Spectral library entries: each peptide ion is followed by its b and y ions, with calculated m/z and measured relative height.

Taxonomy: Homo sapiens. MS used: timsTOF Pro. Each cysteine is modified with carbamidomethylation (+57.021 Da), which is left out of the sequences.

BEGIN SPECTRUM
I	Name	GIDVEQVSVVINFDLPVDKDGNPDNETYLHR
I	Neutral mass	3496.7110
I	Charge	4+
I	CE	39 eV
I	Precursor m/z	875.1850
      m/z    Height annotation
-----------------------------
  286.140     100.0        b3
  466.733      93.3      y7^2
  514.251      68.9        b5
  572.773      65.9      y9^2
  642.309      34.8        b6
  741.378      40.0        b7
  927.478      38.5        b9
  932.458      33.3        y7
  935.440      28.1     y16^2
 1026.547      24.4       b10
 1049.495      43.0     y18^2
 1144.538      42.2        y9
 1180.051      38.5     y20^2
 1236.593      64.5     y21^2
 1315.603       8.1       y11
 1492.741      44.4     y26^2
END SPECTRUM

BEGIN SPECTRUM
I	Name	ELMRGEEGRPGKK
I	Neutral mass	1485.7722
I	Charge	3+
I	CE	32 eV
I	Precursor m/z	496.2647
      m/z    Height annotation
-----------------------------
  429.282      51.9        y4
  479.259      73.3      y9^2
  530.276      42.0        b4
  642.405      38.2        y6
  670.841     100.0     b12^2
  679.372      47.3     y12^2
  716.340      45.0        b6
  771.447      40.5        y7
END SPECTRUM

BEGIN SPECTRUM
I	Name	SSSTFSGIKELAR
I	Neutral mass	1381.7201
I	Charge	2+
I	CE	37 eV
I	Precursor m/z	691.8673
      m/z    Height annotation
-----------------------------
  510.219      85.5        b5
  597.251      53.0        b6
  616.378      10.8        y5
  729.462      61.4        y6
  786.483      28.9        y7
  873.515     100.0        y8
 1020.584      53.0        y9
 1121.631      12.0       y10
 1208.616      60.3       b12
 1208.663      71.1       y11
END SPECTRUM

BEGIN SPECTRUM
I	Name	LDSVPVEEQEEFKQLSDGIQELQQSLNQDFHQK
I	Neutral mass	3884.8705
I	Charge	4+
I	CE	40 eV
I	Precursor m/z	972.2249
      m/z    Height annotation
-----------------------------
  316.150      47.8        b3
  415.219      59.6        b4
  559.299      70.6        y4
  674.326      16.2        y5
  743.376      77.9     y12^2
  802.384      30.2        y6
  869.425      80.1        b8
  916.427      93.4        y7
  929.957      94.9     b16^2
 1029.511      30.2        y8
 1072.523      56.6     b19^2
 1116.543      47.1        y9
 1126.526     100.0       b10
 1244.602      33.8       y10
 1380.683      41.9     y23^2
 1485.733      75.7     b26^2
 1485.745      33.8       y12
END SPECTRUM

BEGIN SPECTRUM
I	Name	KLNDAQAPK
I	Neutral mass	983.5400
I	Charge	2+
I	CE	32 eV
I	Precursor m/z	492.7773
      m/z    Height annotation
-----------------------------
  242.186      12.5        b2
  244.166      41.7        y2
  315.203      12.0        y3
  356.229      15.5        b3
  443.261      10.0        y4
  471.256      36.2        b4
  514.298      38.7        y5
  542.293      51.9        b5
  629.325      46.9        y6
  670.352      24.0        b6
  741.389      58.8        b7
  743.368     100.0        y7
  838.442       4.6        b8
  856.452      92.6        y8
END SPECTRUM